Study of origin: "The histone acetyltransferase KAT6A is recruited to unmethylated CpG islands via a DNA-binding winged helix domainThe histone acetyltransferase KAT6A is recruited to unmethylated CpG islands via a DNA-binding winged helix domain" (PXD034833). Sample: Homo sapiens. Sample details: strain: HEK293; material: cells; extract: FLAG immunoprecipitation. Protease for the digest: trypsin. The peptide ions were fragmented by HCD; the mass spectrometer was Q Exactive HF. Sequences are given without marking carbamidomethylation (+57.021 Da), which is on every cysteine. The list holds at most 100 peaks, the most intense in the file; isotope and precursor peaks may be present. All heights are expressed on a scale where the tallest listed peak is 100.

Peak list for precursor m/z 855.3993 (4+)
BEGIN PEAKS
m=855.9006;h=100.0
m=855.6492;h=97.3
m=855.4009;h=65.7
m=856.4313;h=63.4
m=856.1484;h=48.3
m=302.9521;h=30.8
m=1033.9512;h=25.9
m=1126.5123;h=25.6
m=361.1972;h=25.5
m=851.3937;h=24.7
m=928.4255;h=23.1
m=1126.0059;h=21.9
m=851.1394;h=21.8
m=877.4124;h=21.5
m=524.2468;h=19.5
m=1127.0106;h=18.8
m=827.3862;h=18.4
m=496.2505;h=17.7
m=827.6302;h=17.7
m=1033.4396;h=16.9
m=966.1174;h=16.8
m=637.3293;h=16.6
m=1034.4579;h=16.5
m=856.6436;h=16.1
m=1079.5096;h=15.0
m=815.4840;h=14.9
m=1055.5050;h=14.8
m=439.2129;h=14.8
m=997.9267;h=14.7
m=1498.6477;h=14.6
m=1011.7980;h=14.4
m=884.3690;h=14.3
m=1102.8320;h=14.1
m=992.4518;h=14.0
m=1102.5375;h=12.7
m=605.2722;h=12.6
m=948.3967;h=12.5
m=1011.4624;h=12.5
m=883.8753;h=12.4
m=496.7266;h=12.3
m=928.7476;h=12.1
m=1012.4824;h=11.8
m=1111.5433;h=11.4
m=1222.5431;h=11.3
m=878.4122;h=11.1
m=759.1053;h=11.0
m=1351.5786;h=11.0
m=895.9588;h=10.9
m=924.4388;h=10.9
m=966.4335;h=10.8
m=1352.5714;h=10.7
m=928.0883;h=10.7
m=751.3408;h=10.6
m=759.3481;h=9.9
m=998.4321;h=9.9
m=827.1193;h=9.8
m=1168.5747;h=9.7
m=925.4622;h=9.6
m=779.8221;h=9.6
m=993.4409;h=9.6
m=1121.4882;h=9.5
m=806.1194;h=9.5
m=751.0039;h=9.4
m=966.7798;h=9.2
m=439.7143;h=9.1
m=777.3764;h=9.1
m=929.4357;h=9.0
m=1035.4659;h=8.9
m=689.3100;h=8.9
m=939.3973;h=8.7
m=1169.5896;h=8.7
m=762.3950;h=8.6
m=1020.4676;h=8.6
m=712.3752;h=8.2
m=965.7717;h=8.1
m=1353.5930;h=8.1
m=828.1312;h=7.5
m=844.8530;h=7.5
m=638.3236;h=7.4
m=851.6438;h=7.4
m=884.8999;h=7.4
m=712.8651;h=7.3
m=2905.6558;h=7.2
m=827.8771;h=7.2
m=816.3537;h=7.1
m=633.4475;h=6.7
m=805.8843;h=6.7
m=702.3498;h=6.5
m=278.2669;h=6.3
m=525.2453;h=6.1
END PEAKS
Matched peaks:
y2 +WR 361.1972
y4 +DE 605.2722
y7 +GSK 877.4124
y7^2 439.2129
y8 +D 992.4518
y8^2 496.7266
y9 +E 1121.4882
y10 +T 1222.5431
y11 +E 1351.5786
y12 +F 1498.6477
y14^2 +HM 883.8753
y15^2 +E 948.3967
y16^2 +V 997.9267
y17^2 +A 1033.4396
y17^3 689.3100
y19^2 +GK 1126.0059
y19^3 751.0039
y24^3 928.0883
y25^3 +L 965.7717
y26^3 +H 1011.4624
b5 524.2468
b6 +L 637.3293
b9 +ADT 924.4388
b11 +MI 1168.5747
b14^2 +GKA 712.8651
b15^2 +V 762.3950
y15-18^2 939.3973
a5 496.2505
precursor-17^4 851.1394
precursor^4 855.4009
y7^2+i 439.7143
b5+i 525.2453
y19^3+i 751.3408
precursor-17^4+i 851.3937
precursor-17^4+2i 851.6438
precursor^4+i 855.6492
precursor^4+2i 855.9006
precursor^4+3i 856.1484
y7+i 878.4122
y14^2+i 884.3690
y24^3+i 928.4255
y16^2+i 998.4321
y26^3+i 1011.7980
y19^2+i 1126.5123
y19^2+2i 1127.0106
y11+i 1352.5714
Best hit: ISDAHLADTMIGKAVEHMFETEDGSKDEWR
Certainty: secure
Chemical formula: C146H224N40O51S2
Calculated mass: 3417.5606 Da
From protein: Spindlin-1 (SPIN1, Q9Y657)
Organism: Homo sapiens
Residues whose order the peaks leave open: I1-A4, A7-T9, M10-I11, G12-K13, H17-M18, G24-K26, D27-E28, W29-R30